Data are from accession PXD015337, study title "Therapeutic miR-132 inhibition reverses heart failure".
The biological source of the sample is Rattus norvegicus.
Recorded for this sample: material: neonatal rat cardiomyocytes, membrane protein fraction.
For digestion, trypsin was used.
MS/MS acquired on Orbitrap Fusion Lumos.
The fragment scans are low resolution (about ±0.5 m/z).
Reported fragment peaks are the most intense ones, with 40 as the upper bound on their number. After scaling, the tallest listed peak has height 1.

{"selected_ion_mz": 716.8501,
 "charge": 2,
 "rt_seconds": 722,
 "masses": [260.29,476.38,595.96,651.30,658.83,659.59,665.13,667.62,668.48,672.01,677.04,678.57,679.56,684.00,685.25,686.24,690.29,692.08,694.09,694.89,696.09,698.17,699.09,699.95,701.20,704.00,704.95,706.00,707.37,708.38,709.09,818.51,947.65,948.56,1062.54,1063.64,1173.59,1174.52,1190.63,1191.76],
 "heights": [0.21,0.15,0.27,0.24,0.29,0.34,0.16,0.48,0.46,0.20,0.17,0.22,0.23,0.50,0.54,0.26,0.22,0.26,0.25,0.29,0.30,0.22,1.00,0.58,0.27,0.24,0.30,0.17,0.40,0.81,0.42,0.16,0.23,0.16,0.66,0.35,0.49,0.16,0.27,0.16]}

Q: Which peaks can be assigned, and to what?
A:
ion	m/z
y_2	260.29
y_4	476.38
y_7	818.51
y_8	947.65
y_9	1062.54
y_10	1190.63
y_10^2+	595.96
b_10	1173.59
prec-H2O^2+	707.37
y_8 isotope	948.56
y_9 isotope	1063.64
b_10 isotope	1174.52
y_10 isotope	1191.76

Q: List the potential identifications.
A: NQKDEVNETDLK
Match confidence: secure, 99%
Lower-ranked matches: -